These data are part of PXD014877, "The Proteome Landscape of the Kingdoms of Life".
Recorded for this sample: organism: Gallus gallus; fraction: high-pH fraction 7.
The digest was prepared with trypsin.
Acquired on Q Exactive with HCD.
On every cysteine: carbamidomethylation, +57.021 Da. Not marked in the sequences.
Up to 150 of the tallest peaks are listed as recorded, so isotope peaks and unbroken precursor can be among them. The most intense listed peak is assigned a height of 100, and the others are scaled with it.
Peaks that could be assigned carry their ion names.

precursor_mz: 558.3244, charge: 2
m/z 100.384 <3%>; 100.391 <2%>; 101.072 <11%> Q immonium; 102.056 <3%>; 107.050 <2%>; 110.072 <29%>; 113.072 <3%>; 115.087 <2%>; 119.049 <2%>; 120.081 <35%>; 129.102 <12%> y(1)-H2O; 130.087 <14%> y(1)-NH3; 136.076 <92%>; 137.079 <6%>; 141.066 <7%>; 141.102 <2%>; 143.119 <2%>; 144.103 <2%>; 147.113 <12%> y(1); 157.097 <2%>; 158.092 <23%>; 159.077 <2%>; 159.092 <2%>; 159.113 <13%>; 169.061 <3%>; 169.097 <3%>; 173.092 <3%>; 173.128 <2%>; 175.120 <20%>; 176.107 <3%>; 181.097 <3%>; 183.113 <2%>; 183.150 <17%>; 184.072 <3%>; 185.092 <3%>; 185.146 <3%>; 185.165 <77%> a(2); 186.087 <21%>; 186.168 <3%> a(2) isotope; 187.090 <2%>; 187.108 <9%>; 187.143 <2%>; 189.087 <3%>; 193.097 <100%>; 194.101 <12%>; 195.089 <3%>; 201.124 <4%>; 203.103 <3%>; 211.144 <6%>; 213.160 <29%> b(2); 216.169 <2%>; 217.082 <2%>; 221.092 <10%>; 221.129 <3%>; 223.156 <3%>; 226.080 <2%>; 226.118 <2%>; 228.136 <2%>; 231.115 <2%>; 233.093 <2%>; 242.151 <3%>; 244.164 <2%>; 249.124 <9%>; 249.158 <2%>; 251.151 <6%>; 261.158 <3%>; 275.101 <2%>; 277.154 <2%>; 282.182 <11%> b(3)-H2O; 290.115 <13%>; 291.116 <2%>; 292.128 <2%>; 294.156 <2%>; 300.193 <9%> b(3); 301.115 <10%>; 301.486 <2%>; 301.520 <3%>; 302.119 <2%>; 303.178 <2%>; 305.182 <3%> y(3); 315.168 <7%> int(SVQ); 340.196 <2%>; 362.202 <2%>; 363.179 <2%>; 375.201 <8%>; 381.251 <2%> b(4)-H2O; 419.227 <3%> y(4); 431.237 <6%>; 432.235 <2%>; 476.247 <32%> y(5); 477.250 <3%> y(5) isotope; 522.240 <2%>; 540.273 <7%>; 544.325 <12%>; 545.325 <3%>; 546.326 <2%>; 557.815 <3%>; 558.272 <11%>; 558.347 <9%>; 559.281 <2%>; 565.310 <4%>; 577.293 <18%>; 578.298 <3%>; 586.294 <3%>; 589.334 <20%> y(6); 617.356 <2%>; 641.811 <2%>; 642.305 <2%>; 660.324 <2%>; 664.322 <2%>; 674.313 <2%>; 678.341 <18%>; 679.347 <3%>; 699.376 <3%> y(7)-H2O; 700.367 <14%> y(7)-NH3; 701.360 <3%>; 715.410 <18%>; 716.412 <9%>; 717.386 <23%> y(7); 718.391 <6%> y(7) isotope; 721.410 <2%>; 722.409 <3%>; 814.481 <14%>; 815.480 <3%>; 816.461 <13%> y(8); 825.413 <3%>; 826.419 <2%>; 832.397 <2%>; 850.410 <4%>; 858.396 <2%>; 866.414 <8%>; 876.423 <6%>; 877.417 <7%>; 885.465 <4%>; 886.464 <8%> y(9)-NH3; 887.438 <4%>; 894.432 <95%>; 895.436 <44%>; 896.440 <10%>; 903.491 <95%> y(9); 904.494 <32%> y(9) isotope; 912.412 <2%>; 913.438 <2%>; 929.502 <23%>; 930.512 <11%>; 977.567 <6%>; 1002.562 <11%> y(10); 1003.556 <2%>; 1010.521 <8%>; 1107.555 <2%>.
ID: IVSVQLGNGTK
Estimated confidence: confident, 99%
Molecular formula: C48H86N14O16; Calculated monoisotopic mass: 1114.6346 Da; Mass error: -0.3 ppm; Matched intensity: 31%; Bond coverage: 9 of 10; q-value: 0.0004; Source protein: Zinc finger protein 687 (ZNF687, A0A8V1ALB3); Taxon: Gallus gallus; Residues whose order the peaks leave open: G9-T10